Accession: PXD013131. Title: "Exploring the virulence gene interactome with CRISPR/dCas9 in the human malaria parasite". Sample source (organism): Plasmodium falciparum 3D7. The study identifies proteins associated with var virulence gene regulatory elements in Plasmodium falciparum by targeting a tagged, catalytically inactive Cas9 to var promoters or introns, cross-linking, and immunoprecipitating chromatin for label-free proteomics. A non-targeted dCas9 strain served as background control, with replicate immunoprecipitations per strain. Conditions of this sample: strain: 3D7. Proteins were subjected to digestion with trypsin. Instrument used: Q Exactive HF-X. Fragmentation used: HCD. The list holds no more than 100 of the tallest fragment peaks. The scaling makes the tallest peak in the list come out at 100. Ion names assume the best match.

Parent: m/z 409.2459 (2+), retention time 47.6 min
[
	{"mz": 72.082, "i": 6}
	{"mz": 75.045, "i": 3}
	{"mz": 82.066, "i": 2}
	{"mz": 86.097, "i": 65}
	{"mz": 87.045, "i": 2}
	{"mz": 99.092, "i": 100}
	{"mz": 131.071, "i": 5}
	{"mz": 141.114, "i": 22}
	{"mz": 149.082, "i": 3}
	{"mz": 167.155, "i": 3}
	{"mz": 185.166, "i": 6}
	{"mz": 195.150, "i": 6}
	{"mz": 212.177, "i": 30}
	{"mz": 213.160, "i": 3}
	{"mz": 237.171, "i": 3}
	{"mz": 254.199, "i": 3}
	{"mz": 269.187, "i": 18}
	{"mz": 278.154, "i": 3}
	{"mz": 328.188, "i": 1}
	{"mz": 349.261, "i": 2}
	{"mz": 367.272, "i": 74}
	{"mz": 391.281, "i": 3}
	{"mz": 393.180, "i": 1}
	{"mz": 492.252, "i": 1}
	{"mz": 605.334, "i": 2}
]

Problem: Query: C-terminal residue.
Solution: Lysine, i.e. K.

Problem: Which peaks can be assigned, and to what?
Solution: 72.082 = V immonium, 86.097 = L/I immonium, 185.166 = a2, 195.150 = b2-H2O, 213.160 = b2, 278.154 = y2, 328.188 = int IVD, 393.180 = y3, 492.252 = y4, 605.334 = y5

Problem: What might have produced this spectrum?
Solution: VLIVDMK (confidence 0.98)

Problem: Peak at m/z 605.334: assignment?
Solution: m/z 605.334 is labelled y5, which refers to the last 5 residues (IVDMK), charge 1+.

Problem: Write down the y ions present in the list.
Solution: y2, y3, y4 and y5.

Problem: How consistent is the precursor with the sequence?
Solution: We calculate m/z 409.2462, so the error is -0.8 ppm.

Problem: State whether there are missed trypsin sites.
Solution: The peptide contains none.